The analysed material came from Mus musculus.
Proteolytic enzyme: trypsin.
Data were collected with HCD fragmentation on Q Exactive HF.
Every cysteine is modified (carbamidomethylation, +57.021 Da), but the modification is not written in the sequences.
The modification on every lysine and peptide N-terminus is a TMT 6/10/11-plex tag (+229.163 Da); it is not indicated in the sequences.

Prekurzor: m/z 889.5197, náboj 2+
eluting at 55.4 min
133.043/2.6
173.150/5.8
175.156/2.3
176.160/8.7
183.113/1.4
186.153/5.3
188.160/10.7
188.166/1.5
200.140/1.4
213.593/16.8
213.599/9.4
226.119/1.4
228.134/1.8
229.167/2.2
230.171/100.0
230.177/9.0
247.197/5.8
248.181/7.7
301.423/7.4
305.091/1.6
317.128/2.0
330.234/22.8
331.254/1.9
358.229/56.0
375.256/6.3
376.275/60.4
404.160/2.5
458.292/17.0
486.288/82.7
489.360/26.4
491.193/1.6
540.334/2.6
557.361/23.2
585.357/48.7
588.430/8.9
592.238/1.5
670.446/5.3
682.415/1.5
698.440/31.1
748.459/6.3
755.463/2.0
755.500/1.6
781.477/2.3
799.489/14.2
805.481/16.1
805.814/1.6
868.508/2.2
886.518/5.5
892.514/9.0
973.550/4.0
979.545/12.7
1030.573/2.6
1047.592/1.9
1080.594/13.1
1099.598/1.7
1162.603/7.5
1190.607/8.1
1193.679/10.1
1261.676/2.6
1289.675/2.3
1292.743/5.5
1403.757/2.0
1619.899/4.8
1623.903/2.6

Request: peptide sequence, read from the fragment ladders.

The precursor at m/z 889.5197, charge 2+, has a neutral mass of 1777.025 Da.

Stepping through the y ions from the C-terminus, beginning from water plus a proton (19.018):
y1 376.275: +357.257 = K(+229.16)
y2 489.360: +113.085 = L/I
y3 588.430: +99.070 = V
y4 748.459: +160.029 = C(+57.02)
y5 805.481: +57.022 = G
y6 892.514: +87.033 = S
y7 979.545: +87.031 = S
y8 1080.594: +101.049 = T
y9 1193.679: +113.085 = L/I
y10 1292.743: +99.064 = V
Going from the last y ion to the whole peptide (MH+): 485.29 = a gap consistent with Q + Q, after taking off the terminal +229.16

b ions read from the N-terminal end; the starting point is a proton (1.007):
b1 358.229: +357.222 = Q with the terminal +229.16
b2 486.288: +128.059 = Q
b3 585.357: +99.069 = V
b4 698.440: +113.083 = L/I
b5 799.489: +101.049 = T
b6 886.518: +87.029 = S
b7 973.550: +87.032 = S
b8 1030.573: +57.023 = G
b9 1190.607: +160.034 = C(+57.02)
b10 1289.675: +99.068 = V
Taking water and the last b ion from MH+ leaves 470.35 = a gap that could be K(+229.16) + L/I

Result: QQVLTSSGCVIK, 1777.017 Da (calculated). Note that the steps do not separate L from I.

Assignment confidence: firm, 99%
Peak assignments: C(cam) immonium at 133.043, int. QV-CO at 200.140, int. QV at 228.134, cleaved tag at 230.171, int. SGC at 305.091, int. GCV at 317.128, a1 at 330.234, b1 at 358.229, y1 at 376.275, int. SGCV at 404.160, a2 at 458.292, b2 at 486.288, y2 at 489.360, a3 at 557.361, b3 at 585.357, y3 at 588.430, a4 at 670.446, b4 at 698.440, y4 at 748.459, b5-H2O at 781.477, b5 at 799.489, y5 at 805.481, b6-H2O at 868.508, b6 at 886.518, y6 at 892.514, b7 at 973.550, y7 at 979.545, b8 at 1030.573, y8 at 1080.594, a9 at 1162.603, b9 at 1190.607, y9 at 1193.679, a10 at 1261.676, b10 at 1289.675, y10 at 1292.743